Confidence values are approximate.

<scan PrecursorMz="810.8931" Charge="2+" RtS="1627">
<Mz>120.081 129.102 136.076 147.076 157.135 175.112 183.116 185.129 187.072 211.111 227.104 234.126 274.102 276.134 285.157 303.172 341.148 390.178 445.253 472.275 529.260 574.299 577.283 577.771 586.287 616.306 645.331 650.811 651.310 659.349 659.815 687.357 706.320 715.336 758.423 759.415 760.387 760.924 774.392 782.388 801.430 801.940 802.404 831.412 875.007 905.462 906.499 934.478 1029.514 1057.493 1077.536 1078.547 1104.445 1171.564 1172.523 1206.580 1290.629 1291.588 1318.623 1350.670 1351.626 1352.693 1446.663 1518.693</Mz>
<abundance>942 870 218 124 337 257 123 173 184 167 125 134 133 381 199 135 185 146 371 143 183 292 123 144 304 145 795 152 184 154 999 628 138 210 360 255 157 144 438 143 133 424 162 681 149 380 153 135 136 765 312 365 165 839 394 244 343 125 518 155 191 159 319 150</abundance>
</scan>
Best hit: AIMRSGASGPENFQVG
Estimated confidence: firm, 99%
Elemental formula: C68H109N21O23S | Explained intensity: 52% | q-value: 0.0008 | Protein's organism: Homo sapiens | Residues whose order the peaks leave open: A1-I2, M3-R4, S5-A7, P10-E11, V15-G16
Peak annotations: 303.172 [y3]; 185.129 [b2]; 472.275 [b4]; 687.357 [b7]; 774.392 [b8]; 831.412 [b9]; 1057.493 [b11]; 529.260 [b11^2]; 1171.564 [b12]; 586.287 [b12^2]; 1318.623 [b13]; 659.815 [b13^2]; 1446.663 [b14]; 285.157 [y3-H2O]; 577.283 [b12-H2O^2]; 577.771 [b12-NH3^2]; 650.811 [b13-H2O^2]; 651.310 [b13-NH3^2]; 715.336 [b14-NH3^2]; 157.135 [a2]; 1029.514 [a11]; 1290.629 [a13]; 227.104 [internal PE]; 276.134 [internal FQ]; 341.148 [internal PEN]; 390.178 [internal NFQ]; 120.081 [imm. F]

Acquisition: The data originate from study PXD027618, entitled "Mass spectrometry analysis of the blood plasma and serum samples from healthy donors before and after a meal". The sample analysed here came from Homo sapiens. Serum mixed with guanidine hydrochloride; peptides separated from proteins by 10 kDa ultrafiltration; desalted on C18 SPE; nano-LC-MS/MS on Q Exactive HF, label-free. Protease treatment was omitted before the peptides were measured. Analysis was carried out on Q Exactive HF.